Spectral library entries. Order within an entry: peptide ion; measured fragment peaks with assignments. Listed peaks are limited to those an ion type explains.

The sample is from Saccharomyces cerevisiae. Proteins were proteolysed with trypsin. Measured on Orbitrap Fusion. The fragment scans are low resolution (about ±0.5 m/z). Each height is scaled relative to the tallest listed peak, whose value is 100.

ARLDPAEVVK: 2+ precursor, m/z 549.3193
246.17 <14> [y2+];
345.29 <19> [y3+];
456.29 <78> [b4+];
527.39 <63> [y5-H2O+];
540.06 <100> [precursor-H2O++];
606.43 <9> [b6-H2O+];
642.47 <51> [y6+];
643.63 <13> [y6+ isotope];
753.57 <30> [b7+];
852.48 <25> [b8+];
951.58 <22> [b9+]
Confidence: 99%